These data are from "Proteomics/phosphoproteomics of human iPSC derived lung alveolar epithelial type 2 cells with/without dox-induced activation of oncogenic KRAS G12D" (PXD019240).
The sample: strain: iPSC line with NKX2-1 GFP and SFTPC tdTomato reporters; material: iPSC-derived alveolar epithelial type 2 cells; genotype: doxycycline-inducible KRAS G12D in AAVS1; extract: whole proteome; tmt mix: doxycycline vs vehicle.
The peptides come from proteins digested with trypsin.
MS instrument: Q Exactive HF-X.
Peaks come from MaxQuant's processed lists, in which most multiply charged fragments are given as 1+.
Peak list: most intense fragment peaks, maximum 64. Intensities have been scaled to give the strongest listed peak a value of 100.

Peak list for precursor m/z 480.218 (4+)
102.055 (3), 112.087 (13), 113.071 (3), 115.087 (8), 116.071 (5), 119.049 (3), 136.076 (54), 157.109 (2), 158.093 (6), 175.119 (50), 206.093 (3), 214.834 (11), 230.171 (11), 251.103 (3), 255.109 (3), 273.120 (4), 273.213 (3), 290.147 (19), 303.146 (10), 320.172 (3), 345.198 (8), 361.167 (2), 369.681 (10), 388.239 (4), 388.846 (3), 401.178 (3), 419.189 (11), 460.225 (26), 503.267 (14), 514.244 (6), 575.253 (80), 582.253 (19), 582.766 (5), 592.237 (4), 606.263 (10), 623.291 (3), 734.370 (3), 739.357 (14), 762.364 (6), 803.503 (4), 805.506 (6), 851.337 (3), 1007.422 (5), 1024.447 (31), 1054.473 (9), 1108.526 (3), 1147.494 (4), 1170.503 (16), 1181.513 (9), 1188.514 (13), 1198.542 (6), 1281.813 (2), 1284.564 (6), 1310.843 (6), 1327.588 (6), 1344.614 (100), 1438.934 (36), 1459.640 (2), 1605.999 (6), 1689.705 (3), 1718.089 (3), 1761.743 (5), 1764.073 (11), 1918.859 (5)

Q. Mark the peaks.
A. y1+ +R = 175.12, y2+ +D = 290.15, y3+ +E = 419.19, y4+ +Y = 582.25, y5++ +R = 369.68, y9+ = 1024.45, b1+ +[TMT6plex]-D = 345.20, b2+ +D = 460.23, b3+ +D = 575.25, y1-H2O+ = 157.11, y1-NH3+ = 158.09, y2-NH3+ = 273.12, y3-H2O+ = 401.18, y5-NH3++ = 361.17, y9-NH3+ = 1007.42, int(YR) = 320.17, immonium E = 102.06, immonium R-NH3 = 112.09, immonium Y = 136.08, tag ion = 230.17

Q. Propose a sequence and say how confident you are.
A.
- [TMT6plex]-DDDYRGGGDRYEDR: 99%

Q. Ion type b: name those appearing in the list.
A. b1, b2 and b3.

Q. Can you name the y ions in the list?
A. y1, y2, y3, y4, y5 and y9.